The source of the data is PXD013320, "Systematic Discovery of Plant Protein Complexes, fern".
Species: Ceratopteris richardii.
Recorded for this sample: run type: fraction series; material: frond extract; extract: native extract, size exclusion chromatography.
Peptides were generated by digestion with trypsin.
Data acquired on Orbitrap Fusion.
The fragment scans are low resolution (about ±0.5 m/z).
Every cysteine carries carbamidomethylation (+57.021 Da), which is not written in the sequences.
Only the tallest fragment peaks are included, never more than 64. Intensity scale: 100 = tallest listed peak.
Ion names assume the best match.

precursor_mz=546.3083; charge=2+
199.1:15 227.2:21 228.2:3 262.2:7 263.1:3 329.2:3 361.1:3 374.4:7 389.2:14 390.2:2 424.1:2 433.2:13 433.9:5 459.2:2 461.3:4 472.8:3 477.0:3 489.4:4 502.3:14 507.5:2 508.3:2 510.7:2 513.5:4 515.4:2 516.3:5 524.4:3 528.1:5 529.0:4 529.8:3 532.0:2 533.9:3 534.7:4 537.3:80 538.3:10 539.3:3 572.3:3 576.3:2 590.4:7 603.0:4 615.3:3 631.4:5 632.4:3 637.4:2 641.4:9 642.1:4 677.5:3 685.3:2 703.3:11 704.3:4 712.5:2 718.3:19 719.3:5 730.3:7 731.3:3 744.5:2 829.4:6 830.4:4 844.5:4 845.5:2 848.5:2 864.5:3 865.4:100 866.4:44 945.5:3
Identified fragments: {"a2": 199.1, "b2": 227.2, "b3": 374.4, "y3": 389.2, "y3 iso1": 390.2, "y7++ or a4": 433.2, "b4": 461.3, "y4": 502.3, "precursor-H2O++": 537.3, "b5-H2O": 572.3, "b5": 590.4, "y5": 631.4, "b6-H2O": 685.3, "b6": 703.3, "b6 iso1": 704.3, "y6": 718.3, "y6 iso1": 719.3, "y7": 865.4, "y7 iso1": 866.4, "b8": 945.5}
Sequences that fit:
1. LIFSEINQK (99%)
Molecular formula: C50H82N12O15
Monoisotopic mass: 1090.6023 Da
Protein: ERBB-3 BINDING PROTEIN 1 (KP509_06G082300, A0A8T2UPR5)
Protein's organism: Ceratopteris richardii
Measured neutral mass: 1090.602 Da
Residues the ladder does not order: N7-Q8